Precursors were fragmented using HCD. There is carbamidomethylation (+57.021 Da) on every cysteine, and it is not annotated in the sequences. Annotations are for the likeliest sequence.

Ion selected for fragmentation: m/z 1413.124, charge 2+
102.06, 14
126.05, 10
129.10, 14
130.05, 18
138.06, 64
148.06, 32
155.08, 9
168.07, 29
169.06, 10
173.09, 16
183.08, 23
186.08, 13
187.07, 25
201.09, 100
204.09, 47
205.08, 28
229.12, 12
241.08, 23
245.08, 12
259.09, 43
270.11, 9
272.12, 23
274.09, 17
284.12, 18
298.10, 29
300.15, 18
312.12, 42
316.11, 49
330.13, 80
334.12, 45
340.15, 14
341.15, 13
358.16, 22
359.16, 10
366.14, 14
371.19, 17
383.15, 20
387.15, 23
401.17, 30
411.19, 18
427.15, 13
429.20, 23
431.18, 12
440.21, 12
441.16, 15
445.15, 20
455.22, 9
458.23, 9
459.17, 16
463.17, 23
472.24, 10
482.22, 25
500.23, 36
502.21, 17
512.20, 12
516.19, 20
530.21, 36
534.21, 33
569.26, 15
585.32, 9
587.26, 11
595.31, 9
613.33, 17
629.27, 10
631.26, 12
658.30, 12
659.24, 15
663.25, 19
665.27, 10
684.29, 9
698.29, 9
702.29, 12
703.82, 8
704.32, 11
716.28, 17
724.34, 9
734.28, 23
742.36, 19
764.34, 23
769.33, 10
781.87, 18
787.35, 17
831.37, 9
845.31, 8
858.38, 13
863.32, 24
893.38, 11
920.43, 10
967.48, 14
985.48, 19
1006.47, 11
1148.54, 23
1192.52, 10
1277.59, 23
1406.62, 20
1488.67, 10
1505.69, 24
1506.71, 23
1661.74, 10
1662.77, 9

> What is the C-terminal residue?
The residue is glutamate (E).

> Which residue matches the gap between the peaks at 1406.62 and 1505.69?
The separation is 99.07, consistent with valine (V) at residue mass 99.07.

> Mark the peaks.
148.06 = y1 | 205.08 = y2 | 334.12 = y3 | 463.17 = y4 | 534.21 = y5 | 663.25 = y6 | 734.28 = y7 | 863.32 = y8 | 245.08 = b2 | 358.16 = b3 | 429.20 = b4 | 500.23 = b5 | 742.36 = b7 | 985.48 = b9 | 1148.54 = b10 | 1277.59 = b11 | 1406.62 = b12 | 1505.69 = b13 | 781.87 = b14++ | 130.05 = y1-H2O | 187.07 = y2-H2O | 316.11 = y3-H2O | 445.15 = y4-H2O | 516.19 = y5-H2O | 845.31 = y8-H2O | 340.15 = b3-H2O | 411.19 = b4-H2O | 482.22 = b5-H2O | 595.31 = b6-H2O | 967.48 = b9-H2O | 1488.67 = b13-NH3 | 102.06 = a1 | 472.24 = a5 | 272.12 = internal GVD | 300.15 = internal DLA | 312.12 = internal EAE-H2O | 330.13 = internal EAE | 359.16 = internal GVDS | 371.19 = internal DLAA | 387.15 = internal AEEG | 401.17 = internal EAEA | 431.18 = internal DSVE | 459.17 = internal EAEE

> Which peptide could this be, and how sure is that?
EDLAALEKDYEEVGVDSVEAEAEEGE
Assignment confidence: secure

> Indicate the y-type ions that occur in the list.
y1, y2, y3, y4, y5, y6, y7 and y8.